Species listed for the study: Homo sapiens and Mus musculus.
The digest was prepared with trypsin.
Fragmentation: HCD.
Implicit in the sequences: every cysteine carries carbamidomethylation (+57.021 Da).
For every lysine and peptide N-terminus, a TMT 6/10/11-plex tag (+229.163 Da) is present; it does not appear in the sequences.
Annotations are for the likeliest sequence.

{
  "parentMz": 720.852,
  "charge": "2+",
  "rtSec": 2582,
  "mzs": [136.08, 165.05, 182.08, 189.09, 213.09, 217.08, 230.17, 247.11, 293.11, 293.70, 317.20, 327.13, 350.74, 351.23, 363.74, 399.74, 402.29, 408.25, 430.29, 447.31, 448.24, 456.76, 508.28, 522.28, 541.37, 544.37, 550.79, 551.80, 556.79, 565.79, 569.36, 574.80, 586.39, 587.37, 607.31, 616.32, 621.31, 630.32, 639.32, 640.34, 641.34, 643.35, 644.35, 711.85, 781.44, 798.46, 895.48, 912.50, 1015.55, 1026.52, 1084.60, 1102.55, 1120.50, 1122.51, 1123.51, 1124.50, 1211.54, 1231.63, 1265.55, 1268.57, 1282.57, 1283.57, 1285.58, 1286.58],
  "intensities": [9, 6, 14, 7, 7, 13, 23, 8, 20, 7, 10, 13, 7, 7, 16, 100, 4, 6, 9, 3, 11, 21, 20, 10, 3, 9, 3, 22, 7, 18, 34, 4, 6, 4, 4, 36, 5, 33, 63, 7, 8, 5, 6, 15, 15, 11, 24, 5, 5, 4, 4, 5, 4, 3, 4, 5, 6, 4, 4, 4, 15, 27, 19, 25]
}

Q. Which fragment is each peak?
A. {"b5++": 399.74, "b3-NH3+": 569.36, "b9++": 630.32, "b6-NH3+": 895.48, "intact tag": 230.17, "b6++": 456.76, "y2-H2O+": 293.11, "b8++": 565.79, "b5-NH3+": 781.44, "precursor-H2O++": 711.85, "y1+": 182.08, "SE internal": 217.08, "PDN internal": 327.13, "b6-NH3++": 448.24, "b5+": 798.46, "b1+": 317.20, "b7++": 522.28, "b2+": 430.29, "imm. Y": 136.08, "PD internal": 213.09, "SE-CO internal": 189.09, "b8-H2O++": 556.79, "b3+": 586.39, "b6+": 912.50, "b9-H2O++": 621.31, "y9+": 1124.50, "b7-NH3+": 1026.52, "a2+": 402.29}

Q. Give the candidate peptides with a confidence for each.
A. SIRPDNMSEY 99%

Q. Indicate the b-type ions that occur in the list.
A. b1, b2, b3, b5, b6, b7, b8 and b9.

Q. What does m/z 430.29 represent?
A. Ion b2+ is the peak at m/z 430.29: the first 2 residues (SI), charge 1+.